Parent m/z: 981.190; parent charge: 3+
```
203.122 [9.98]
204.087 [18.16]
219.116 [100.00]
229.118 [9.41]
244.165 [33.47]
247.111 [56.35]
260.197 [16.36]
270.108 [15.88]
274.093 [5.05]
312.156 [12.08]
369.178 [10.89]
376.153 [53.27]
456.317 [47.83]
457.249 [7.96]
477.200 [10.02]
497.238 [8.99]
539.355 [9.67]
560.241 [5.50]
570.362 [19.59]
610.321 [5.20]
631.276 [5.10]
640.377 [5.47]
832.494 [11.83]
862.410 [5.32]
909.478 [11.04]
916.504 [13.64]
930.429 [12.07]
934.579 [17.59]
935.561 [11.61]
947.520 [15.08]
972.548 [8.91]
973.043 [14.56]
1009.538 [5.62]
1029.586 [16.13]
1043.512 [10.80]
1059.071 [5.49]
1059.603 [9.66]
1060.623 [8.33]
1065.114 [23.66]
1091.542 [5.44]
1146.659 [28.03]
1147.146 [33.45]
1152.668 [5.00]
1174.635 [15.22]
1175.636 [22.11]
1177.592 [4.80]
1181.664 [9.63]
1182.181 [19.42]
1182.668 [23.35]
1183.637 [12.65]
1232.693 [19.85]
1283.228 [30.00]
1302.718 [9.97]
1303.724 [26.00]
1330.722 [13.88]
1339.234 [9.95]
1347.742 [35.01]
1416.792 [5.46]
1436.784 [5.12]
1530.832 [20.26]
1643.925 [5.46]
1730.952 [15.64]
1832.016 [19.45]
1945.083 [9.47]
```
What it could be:
  M[Oxidation]VETTAYALLTSLNLKDIN[Deamidated]YVNPVIK as its M+1 isotope (confidence 90%)
Mods: oxidation on M1 and deamidation on N19; Share of listed intensity explained: 67%; Bond coverage: 21 of 25; Organism: Homo sapiens; Order not shown by the fragments: M1-V2, Y20-V21, P23-V24, I25-K26
Annotation:
219.12	a2
229.12	VE internal
247.11	b2
260.20	y2
312.16	b3-CH4SO
376.15	b3
456.32	y4
477.20	b4
560.24	b5-H2O
570.36	y5
631.28	b6-H2O
832.49	y7
916.50	y16++
947.52	y8
973.04	y17++
1029.59	y18++
1060.62	y9
1065.11	y19++
1091.54	b10-H2O
1146.66	y20++
1175.64	y10
1177.59	b21-NH3++
1182.18	y21++
1232.69	y22++
1283.23	y23++
1303.72	y11
1339.23	y24-NH3++
1347.74	y24++
1416.79	y12
1530.83	y13
1643.93	y14
1730.95	y15
1832.02	y16
1945.08	y17

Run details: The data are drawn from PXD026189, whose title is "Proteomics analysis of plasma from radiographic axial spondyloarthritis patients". The sample derives from Homo sapiens. Proteins were cut into peptides with trypsin. Run on Q Exactive HF.